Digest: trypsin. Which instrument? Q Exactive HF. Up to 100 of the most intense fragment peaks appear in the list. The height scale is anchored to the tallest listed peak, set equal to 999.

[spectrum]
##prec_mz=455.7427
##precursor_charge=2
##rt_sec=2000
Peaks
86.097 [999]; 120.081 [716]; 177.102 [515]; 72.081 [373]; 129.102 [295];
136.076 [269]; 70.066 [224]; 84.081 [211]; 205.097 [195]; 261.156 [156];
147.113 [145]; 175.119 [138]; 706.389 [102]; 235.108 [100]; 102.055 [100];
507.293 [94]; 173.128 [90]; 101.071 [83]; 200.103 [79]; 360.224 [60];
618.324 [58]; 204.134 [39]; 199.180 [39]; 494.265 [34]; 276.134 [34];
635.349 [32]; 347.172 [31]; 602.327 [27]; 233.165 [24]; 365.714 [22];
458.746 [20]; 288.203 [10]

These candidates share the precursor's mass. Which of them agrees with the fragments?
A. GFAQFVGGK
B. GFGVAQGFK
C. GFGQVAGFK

Answer: A (GFAQFVGGK). How many b and y ions match? 9 for A, 3 for B and 4 for C.

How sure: near certain
Assignments:
  147.113 y1 +K
  204.134 y2 +G
  261.156 y3 +G
  360.224 y4 +V
  507.293 y5 +F
  635.349 y6 +Q
  706.389 y7 +A
  205.097 b2 +GF
  276.134 b3 +A
  129.102 y1-H2O
  618.324 y6-NH3
  177.102 a2
  200.103 internal AQ
  347.172 internal FAQ
  72.081 immonium V
  84.081 immonium K-NH3
  101.071 immonium Q
  120.081 immonium F